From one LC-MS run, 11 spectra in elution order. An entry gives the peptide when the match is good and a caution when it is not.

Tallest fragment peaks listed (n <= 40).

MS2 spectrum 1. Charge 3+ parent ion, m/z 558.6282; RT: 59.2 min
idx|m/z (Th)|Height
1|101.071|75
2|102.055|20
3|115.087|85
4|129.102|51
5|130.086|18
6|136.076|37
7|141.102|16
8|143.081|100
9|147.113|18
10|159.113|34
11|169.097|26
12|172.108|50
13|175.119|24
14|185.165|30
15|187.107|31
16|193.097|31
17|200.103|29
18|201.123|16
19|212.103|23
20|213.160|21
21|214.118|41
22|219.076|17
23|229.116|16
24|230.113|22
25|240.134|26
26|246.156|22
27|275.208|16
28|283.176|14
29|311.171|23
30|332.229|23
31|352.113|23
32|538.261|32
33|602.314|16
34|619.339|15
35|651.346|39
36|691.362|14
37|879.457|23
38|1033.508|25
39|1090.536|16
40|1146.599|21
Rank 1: no confident match

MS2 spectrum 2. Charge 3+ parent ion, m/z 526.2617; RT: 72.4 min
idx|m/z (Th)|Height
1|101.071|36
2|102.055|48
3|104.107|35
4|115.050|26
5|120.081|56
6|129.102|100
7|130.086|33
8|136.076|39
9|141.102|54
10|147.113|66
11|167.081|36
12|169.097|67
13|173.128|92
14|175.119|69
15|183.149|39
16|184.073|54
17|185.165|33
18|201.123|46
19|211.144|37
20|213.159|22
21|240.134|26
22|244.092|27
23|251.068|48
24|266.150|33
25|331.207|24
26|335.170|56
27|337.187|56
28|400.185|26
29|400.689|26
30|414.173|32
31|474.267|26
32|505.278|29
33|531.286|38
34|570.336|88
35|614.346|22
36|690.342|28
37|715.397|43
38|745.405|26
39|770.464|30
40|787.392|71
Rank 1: GGEVTVM(+15.99)VPTDVAER at M+1 - 0.90
Bonds covered: 6 of 14 | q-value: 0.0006 | Source protein: Uncharacterized protein (D9Q98_002023, A0A9D4TW23) | Taxon: Chlorella vulgaris
Identified fragments: imm(E) (102.055), b2 (115.050), y1 (175.119), b3 (244.092), y4 (474.267), y6 (690.342), y7 (787.392)

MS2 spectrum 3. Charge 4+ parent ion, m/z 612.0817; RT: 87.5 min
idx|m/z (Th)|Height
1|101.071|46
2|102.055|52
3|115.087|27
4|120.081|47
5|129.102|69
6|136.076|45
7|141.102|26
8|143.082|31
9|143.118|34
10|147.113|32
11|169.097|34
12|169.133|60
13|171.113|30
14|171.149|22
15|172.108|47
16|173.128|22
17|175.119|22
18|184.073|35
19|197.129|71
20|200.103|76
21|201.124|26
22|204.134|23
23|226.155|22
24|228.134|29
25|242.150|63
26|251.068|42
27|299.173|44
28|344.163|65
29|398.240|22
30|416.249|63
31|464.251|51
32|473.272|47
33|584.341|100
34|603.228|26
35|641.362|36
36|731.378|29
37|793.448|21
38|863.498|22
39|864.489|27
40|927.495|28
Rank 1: (+57.02)-AAVVADPKPVLEEAAPVM(+15.99)PAPATK - 0.35; or anything else - 0.65
Identified fragments: a1 (101.071), imm(E) (102.055), y1-H2O (129.102), y1 (147.113), a2 (172.108), b2 (200.103), b3 (299.173), internal PVM(+15.99) (344.163), b4 (398.240), y4 (416.249), y9^2+ (464.251), y6 (584.341), y7 (731.378), y9-CH4SO (863.498), y9 (927.495)

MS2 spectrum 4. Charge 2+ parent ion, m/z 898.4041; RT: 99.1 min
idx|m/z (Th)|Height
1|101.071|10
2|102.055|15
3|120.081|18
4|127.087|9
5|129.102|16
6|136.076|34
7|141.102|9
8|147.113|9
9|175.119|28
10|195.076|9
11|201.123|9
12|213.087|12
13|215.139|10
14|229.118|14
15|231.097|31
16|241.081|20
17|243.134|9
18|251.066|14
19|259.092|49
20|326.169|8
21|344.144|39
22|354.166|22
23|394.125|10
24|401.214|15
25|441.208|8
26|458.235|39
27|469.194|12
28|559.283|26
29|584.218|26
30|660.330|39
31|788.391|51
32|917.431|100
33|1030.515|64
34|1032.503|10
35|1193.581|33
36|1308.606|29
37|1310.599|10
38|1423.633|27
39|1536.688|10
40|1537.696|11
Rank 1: EELDDYLEQTTGPER at M+1 - 0.99
Bonds covered: 12 of 14 | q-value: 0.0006 | Source protein: Cytochrome c oxidase subunit Vb (D9Q98_003078, A0A9D4TUL6) | Taxon: Chlorella vulgaris
Identified fragments: imm(Q) (101.071), a1 (102.055), imm(Y) (136.076), y1 (175.119), internal LD-CO (201.123), internal EL-CO (215.139), internal LD (229.118), a2 (231.097), b2-H2O (241.081), internal EL (243.134), b2 (259.092), internal LDD (344.144), b3-H2O (354.166), internal DDY (394.125), y3 (401.214), y4-NH3 (441.208), y4 (458.235), b4-H2O (469.194), y5 (559.283), b5-H2O (584.218), y6 (660.330), y7 (788.391), y8 (917.431), y9 (1030.515), y10 (1193.581), y11 (1308.606), y12 (1423.633)

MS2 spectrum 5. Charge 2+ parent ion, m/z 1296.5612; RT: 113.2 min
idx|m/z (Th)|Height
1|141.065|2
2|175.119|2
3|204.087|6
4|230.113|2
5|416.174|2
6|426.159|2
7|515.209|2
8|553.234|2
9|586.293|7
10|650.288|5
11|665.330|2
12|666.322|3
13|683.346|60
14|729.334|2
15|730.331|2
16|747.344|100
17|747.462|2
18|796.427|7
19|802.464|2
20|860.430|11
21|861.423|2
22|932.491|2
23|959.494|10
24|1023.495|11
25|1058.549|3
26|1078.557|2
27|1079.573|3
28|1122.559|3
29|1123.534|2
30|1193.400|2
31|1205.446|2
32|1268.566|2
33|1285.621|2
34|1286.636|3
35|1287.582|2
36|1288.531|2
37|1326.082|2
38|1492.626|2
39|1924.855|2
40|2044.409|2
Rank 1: STDSAAADEDDDLYVYLPPGSSM(+15.99)R at M+1 - 0.85; or anything else - 0.15
Bonds covered: 9 of 23 | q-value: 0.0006 | Source protein: Uncharacterized protein (D9Q98_004674, A0A9D4YXR0) | Taxon: Chlorella vulgaris
Identified fragments: y1 (175.119), internal SAA (230.113), b6-H2O (515.209), y5 (553.234), y6-CH4SO (586.293), y6 (650.288), y7-CH4SO (683.346), y7-H2O (729.334), y7-NH3 (730.331), y7 (747.344), y8-CH4SO (796.427), y8 (860.430), y9-CH4SO (959.494), y9 (1023.495), y10 (1122.559), b12 (1193.400), y11 (1285.621)

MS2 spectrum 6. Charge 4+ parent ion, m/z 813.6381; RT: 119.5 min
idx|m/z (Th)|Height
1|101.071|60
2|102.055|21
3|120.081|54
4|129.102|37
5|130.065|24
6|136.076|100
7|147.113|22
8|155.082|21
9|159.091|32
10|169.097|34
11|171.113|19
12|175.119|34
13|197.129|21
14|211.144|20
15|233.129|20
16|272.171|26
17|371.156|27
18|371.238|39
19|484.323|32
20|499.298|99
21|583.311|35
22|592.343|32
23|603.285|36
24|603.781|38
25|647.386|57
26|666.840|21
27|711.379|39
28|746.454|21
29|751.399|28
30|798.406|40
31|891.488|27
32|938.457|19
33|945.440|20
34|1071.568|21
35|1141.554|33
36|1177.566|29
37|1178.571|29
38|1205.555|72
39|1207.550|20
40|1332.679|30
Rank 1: KPEDLPAWNYDGSSTGQAPGTDSEVYIVPR at M+2 - 0.70; or KPEDLPAWN(+0.98)YDGSSTGQAPGTDSEVYIVPR at M+1 - 0.15; or anything else - 0.15
Deamidation and a 13C precursor both add about 1 Da.
Source protein: Glutamine synthetase (D9Q98_006141, A0A9D4Z125) | Taxon: Chlorella vulgaris
Identified fragments (first sequence): imm(Q) (101.071), imm(E) (102.055), imm(Y) (136.076), imm(W) (159.091), b3-H2O^2+ (169.097), y1 (175.119), y2 (272.171), internal PGTD (371.156), y3 (371.238), y4 (484.323), b5 (583.311), y5 (647.386), y12^2+ (666.840), y6 (746.454), b7 (751.399), y12 (1332.679)

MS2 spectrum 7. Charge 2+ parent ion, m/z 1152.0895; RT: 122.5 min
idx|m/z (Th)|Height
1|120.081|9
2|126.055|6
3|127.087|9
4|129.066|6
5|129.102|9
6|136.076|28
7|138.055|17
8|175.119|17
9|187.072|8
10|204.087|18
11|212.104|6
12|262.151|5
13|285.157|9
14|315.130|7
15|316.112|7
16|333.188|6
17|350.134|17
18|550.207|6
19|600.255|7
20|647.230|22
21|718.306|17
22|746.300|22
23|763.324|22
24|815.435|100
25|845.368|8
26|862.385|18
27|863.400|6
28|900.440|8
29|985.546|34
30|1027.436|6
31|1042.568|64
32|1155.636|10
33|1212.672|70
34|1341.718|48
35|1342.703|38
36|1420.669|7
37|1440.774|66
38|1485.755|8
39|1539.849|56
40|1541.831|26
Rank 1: YGEEANVVVEGLGGLPSGLQASR at M+1 - 0.99
Bonds covered: 13 of 22 | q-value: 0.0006 | Source protein: NAD(P)-binding domain-containing protein (D9Q98_000565, A0A9D4TYC5) | Taxon: Chlorella vulgaris
Identified fragments: imm(Y) (136.076), y1 (175.119), internal GE (187.072), y2 (262.151), internal ANV (285.157), internal EAN (315.130), internal GEE (316.112), y3 (333.188), b3 (350.134), b5 (550.207), b6-NH3 (647.230), b7-NH3 (746.300), b7 (763.324), y8 (815.435), b8-NH3 (845.368), b8 (862.385), y10 (985.546), y11 (1042.568), y12 (1155.636), y13 (1212.672), y14 (1341.718), y15 (1440.774), y16 (1539.849)

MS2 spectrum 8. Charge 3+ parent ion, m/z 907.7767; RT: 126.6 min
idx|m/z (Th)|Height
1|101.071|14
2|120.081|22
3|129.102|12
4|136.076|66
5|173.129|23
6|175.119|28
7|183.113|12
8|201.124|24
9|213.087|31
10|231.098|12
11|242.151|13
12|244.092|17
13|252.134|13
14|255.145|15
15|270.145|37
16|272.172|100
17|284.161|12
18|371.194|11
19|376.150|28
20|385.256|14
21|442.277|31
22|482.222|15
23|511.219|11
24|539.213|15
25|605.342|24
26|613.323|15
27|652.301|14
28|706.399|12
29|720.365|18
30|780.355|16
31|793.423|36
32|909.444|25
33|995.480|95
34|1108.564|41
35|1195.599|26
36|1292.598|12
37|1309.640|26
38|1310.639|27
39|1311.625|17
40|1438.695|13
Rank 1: LSSITEPDYYLQNSLSDSTYGIPR at M+2 - 0.95
Bonds covered: 11 of 23 | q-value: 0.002 | Source protein: Plastid lipid-associated protein/fibrillin conserved domain-containing protein (D9Q98_000216, A0A9D4Z1C5) | Taxon: Chlorella vulgaris
Identified fragments: imm(Q) (101.071), imm(Y) (136.076), a2 (173.129), y1 (175.119), b2-H2O (183.113), b2 (201.124), internal PD (213.087), internal TE (231.098), internal LQ (242.151), y2-NH3 (255.145), b3-H2O (270.145), y2 (272.172), internal PDY (376.150), y3 (385.256), y4 (442.277), internal PDYY (539.213), y5 (605.342), b6-H2O (613.323), internal PDYYL (652.301), internal PDYYLQ (780.355), y7 (793.423), y9 (995.480), y10 (1108.564), y11 (1195.599), y12 (1309.640), y12 iso1 (1310.639)

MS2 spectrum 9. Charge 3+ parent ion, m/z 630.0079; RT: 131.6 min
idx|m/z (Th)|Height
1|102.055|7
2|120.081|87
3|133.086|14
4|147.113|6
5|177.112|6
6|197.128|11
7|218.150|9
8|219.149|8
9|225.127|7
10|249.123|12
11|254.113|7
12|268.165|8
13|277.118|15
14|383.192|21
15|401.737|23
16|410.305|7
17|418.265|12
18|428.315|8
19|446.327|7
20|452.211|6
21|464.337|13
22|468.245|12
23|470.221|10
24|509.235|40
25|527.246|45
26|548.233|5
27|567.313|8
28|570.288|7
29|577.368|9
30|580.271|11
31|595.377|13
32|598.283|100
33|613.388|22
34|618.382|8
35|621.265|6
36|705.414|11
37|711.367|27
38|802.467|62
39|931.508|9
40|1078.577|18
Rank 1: (+26.02)-LGADSGALVFEPSSLTVAK - 0.90
Error: +1.5 ppm | Bonds covered: 15 of 18 | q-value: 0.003 | Source protein: Plastocyanin (D9Q98_004717, A0A9D4YXS7) | Taxon: Chlorella vulgaris
Identified fragments: imm(E) (102.055), imm(F) (120.081), y1 (147.113), b2 (197.128), y2 (218.150), internal FE-CO (249.123), b3 (268.165), internal FE (277.118), b4 (383.192), y8^2+ (401.737), y4 (418.265), b5-H2O (452.211), b5 (470.221), b6-H2O (509.235), b6 (527.246), a7 (570.288), b7-H2O (580.271), b7 (598.283), y6 (618.382), y7 (705.414), b8 (711.367), y8 (802.467), y9 (931.508), y10 (1078.577)

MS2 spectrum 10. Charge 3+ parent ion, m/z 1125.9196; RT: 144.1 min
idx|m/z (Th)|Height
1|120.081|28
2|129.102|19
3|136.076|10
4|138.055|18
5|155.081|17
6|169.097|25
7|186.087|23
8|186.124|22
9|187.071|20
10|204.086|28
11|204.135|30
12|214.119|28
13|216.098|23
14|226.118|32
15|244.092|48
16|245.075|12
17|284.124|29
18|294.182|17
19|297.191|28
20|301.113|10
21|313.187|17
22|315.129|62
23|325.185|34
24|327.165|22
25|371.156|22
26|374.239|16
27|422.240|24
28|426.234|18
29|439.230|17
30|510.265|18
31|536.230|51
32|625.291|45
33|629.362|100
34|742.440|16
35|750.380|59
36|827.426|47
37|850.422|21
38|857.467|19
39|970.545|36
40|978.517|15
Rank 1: AASLLNDPPVQGGVDPTGLGGPM(+15.99)EILDIPSAAVGK at M+3 - 0.60; or anything else - 0.40
Identified fragments: y1-H2O (129.102), y2-H2O (186.124), y2 (204.135), internal GGV (214.119), internal PPV (294.182), b4-H2O (325.185), internal PSAA (327.165), internal DPTG (371.156), y4 (374.239), internal PPVQ (422.240), internal PTGLG (426.234), internal PVQGG (439.230), y7 (629.362), y8 (742.440), y9 (857.467), y10 (970.545), b10 (978.517)

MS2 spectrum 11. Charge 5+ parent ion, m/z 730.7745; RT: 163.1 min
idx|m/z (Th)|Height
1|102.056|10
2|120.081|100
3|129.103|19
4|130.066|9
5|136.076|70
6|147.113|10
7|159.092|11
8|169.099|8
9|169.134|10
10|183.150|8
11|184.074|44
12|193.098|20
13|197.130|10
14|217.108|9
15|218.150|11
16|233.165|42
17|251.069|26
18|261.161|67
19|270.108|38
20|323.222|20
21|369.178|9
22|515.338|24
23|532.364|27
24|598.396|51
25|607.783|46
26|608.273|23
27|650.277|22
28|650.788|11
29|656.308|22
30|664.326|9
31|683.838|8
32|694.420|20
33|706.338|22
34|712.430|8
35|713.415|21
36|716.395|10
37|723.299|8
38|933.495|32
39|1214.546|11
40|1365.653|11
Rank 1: LFLPGGLM(+15.99)DRDEINPVLN(+0.98)GTLPGDYGYDPLGLAK at M+2 - 0.35; or LFLPGGLM(+15.99)DRDEINPVLNGTLPGDYGYDPLGLAK at M+3 - 0.10; or LFLPGGLM(+15.99)DRDEIN(+0.98)PVLNGTLPGDYGYDPLGLAK at M+2 - 0.10; or anything else - 0.45
Deamidation and a 13C precursor both add about 1 Da.
Identified fragments (first sequence): imm(E) (102.056), imm(F) (120.081), y1-H2O (129.103), imm(Y) (136.076), y1 (147.113), internal PV-CO (169.134), internal PV (197.130), y2 (218.150), a2 (233.165), b2 (261.161), internal PGD (270.108), y6 (598.396), y7 (713.415), y9 (933.495), y13 (1365.653)

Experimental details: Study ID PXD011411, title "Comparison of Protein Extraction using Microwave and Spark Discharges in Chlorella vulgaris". In terms of species, the sample is from Chlorella vulgaris. The study compares protein extraction from the green alga Chlorella vulgaris by classical microwave treatment and by a self-developed spark discharge (plasma), and looks at protein modifications to judge which method is gentler. Proteins were recovered from the supernatant and the pellet, processed either directly after treatment or after 2 h incubation on ice. Pellets bead-homogenised in TRIS/NaCl/TCEP buffer with CHAPS rinse; acetone precipitation, TCEP reduction, iodoacetamide alkylation, trypsin digestion, C18 stage-tip desalting; nano-LC reversed-phase C18 245 min gradient on Q Exactive, DDA Top10 HCD, label-free. enzyme=trypsin. Tandem mass spectra were obtained on Q Exactive by means of HCD fragmentation.